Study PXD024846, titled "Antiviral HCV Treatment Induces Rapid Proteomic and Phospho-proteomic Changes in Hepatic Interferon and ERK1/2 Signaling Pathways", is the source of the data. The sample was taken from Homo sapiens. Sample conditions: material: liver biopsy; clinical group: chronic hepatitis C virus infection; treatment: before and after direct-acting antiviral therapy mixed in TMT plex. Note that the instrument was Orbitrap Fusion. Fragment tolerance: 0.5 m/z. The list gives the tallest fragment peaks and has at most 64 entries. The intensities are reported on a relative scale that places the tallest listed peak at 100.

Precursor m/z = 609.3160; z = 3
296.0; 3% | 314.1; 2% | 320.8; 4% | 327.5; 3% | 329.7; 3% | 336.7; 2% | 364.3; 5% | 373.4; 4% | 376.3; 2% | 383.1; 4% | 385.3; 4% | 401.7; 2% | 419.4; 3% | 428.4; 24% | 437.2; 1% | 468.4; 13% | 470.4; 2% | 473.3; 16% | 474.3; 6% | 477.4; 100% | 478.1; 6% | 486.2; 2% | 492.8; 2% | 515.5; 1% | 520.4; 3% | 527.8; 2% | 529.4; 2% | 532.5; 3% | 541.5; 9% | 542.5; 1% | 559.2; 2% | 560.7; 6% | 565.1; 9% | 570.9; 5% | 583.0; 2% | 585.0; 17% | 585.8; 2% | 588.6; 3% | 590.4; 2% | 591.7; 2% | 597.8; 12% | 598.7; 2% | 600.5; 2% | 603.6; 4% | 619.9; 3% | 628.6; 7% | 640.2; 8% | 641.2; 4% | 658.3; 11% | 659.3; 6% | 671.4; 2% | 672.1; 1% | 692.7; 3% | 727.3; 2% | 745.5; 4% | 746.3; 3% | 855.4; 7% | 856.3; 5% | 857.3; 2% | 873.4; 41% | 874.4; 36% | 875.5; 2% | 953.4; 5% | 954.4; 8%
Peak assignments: 473.3: y2+ +PK(+229.16), 640.2: y3+ +S(+79.97), 953.4: y6+ +PSE, 477.4: y6++, 541.5: y7++ +Q, 658.3: b4+, 745.5: b5+ +S, 873.4: b6+ +Q, 529.4: b8++ +PS, 468.4: y6-H2O++, 428.4: y6-H3PO4++ or b6-H2O++, 585.0: y8++ or b9-H2O++, 474.3: y2+ M+1, 641.2: y3+ M+1, 659.3: b4+ M+1, 746.3: b5+ M+1
Best hit: (+229.16)-VETVSQPSES(+79.97)PK(+229.16) [firm]
Calculated mass: 1824.9276 Da
Precursor error: -0.8 ppm
Explained intensity: 58%
Bonds covered: 6 of 11
From protein: Protein SCAF11 (SCAF11, Q99590)
Position in protein: 767-778
Taxon: Homo sapiens
Order not fixed by the main ion series: V1-V4, P7-S8, P11-K12